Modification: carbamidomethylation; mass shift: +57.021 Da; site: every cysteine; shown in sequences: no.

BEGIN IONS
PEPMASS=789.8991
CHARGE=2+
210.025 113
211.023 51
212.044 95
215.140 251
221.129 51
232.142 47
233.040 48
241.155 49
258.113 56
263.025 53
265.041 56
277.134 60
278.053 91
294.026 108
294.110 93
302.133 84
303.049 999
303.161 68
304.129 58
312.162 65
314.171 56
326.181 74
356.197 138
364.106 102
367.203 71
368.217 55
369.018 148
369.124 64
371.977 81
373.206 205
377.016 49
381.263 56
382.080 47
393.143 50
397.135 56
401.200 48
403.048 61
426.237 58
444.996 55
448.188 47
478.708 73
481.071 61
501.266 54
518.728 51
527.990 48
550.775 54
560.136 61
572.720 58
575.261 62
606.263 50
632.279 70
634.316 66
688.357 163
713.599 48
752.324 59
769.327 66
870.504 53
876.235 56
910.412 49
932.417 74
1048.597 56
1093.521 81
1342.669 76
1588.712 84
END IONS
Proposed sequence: EITAAYEILSDPEK
How sure: probable, 90%
Modifications: none
Monoisotopic mass: 1577.7825 Da
Precursor error: +0.7 ppm
Matched intensity: 14%
Bond coverage: 4 of 13
Protein: DnaJ protein homolog XDJ1 (XDJ1, P39102)
Residues: 56-69
Interpreted peaks: 215.140 a2+, 373.206 y3+, 688.357 y6+, 1093.521 y9+, 575.261 y5+

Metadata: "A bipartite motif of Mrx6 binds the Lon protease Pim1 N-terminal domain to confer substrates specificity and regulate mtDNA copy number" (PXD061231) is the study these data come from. The specimen is from Saccharomyces cerevisiae. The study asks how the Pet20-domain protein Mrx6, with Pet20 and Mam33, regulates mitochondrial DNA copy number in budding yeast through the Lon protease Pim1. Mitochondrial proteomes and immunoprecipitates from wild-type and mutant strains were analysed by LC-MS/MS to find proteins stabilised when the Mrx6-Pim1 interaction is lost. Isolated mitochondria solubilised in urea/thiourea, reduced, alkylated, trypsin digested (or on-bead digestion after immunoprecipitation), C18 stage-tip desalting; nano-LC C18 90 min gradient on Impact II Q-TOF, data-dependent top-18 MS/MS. Experimental condition: material: mitochondria. The protease used was trypsin. Instrument: impact II. Multiply charged fragments may be listed at their singly charged m/z, since the data were charge-deconvoluted.